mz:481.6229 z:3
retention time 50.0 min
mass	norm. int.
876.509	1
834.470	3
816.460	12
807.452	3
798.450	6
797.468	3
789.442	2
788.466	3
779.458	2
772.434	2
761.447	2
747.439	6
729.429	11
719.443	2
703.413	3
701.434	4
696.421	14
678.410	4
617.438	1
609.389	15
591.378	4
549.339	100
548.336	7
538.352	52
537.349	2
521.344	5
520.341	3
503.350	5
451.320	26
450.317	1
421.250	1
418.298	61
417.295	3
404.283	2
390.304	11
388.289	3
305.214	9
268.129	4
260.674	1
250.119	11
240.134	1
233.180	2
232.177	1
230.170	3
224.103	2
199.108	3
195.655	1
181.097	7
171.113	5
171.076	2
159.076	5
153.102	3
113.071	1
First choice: (tmtpro)-IMPTSASK(tmtpro) (99%)
Mods: a TMTpro tag on the N-terminus and a TMTpro tag on K8 | Monoisotopic mass: 1441.8460 Da | Precursor error: +0.6 ppm | Matched intensity: 81% | Species: Rattus norvegicus | Precursor neutral mass: 1441.847 Da | Order taken from the database: none
Peak annotations:
| m/z | ion |
|---|---|
| 159.076 | int SA |
| 171.113 | int PT-CO |
| 181.097 | int PT-H2O |
| 199.108 | int PT |
| 260.674 | y2-H2O^2+ |
| 305.214 | whole tag |
| 390.304 | a1 |
| 418.298 | b1 |
| 451.320 | y1 |
| 520.341 | y2-H2O |
| 521.344 | a2 |
| 538.352 | y2 |
| 549.339 | b2 |
| 591.378 | y3-H2O |
| 609.389 | y3 |
| 678.410 | y4-H2O |
| 696.421 | y4 |
| 719.443 | a4 |
| 729.429 | b4-H2O |
| 747.439 | b4 |
| 779.458 | y5-H2O |
| 797.468 | y5 |
| 816.460 | b5-H2O |
| 834.470 | b5 |
| 876.509 | y6-H2O |

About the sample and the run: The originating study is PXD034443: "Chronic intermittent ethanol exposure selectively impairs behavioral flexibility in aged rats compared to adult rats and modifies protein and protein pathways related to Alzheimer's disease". The sample was obtained from Rattus norvegicus. Experimental condition: material: hippocampus; time: aged (70 weeks old at start); tmt mix: ethanol gavage and water gavage rats; fraction: 16. The proteins underwent trypsin digestion. Mass spectrometer used: Q Exactive HF.